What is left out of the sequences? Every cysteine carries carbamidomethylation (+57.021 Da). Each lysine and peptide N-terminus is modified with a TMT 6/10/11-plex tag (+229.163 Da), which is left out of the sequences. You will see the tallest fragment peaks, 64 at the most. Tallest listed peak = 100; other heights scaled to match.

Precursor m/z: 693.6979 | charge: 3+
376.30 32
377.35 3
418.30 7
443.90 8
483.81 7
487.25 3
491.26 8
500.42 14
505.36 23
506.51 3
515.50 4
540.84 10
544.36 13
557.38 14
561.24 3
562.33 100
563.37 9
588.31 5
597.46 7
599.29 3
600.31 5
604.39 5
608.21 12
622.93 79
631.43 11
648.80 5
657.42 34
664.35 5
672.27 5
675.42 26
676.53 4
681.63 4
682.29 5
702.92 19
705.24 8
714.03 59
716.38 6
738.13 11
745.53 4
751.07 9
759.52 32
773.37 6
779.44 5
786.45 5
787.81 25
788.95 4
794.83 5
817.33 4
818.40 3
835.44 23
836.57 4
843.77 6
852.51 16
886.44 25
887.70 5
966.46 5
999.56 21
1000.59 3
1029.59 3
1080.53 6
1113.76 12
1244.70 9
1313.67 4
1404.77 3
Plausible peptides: {"GWDQGLLNMCIGEK": "99%"}
Modifications: only the fixed ones; Elemental formula: C85[13C]8H149N21[15N]2O26S2; Mass error: +1.2 ppm; Intensity explained: 74%; Bonds covered: 11 of 13; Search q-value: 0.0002; Protein: peptidylprolyl isomerase (PAPYR_3226, A0ABQ8UN35); Location: 93-106; Organism: Paratrimastix pyriformis
Peak annotations: 376.30 (y1) | 377.35 (y1 M+1) | 418.30 (y5^2) | 483.81 (y6^2) | 487.25 (y2-18) | 491.26 (b7-18^2) | 500.42 (b7^2) | 505.36 (y2) | 506.51 (y2 M+1) | 540.84 (y7^2) | 544.36 (y3-18) | 557.38 (b8^2) | 562.33 (y3) | 563.37 (y3 M+1) | 588.31 (b3) | 597.46 (y8^2) | 622.93 (b9^2) | 657.42 (y4-18) | 675.42 (y4) | 676.53 (y4 M+1) | 682.29 (y10^2) | 702.92 (b10^2) | 716.38 (b4) | 759.52 (b11^2) | 773.37 (b5) | 787.81 (b12^2) | 835.44 (y5) | 836.57 (y5 M+1) | 852.51 (b13^2) | 886.44 (b6) | 966.46 (y6) | 999.56 (b7) | 1000.59 (b7 M+1) | 1080.53 (y7) | 1244.70 (b9) | 1404.77 (b10)

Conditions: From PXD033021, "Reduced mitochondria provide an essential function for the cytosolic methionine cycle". In terms of species, the sample is from Paratrimastix pyriformis. Experimental condition: material: cells; tmt channels: differential centrifugation subcellular fractions (LOPIT). Digestion of the proteins employed trypsin. MS2 spectra: CID, acquired on Orbitrap Fusion. Fragments were measured at unit resolution, so match them within 0.5 m/z.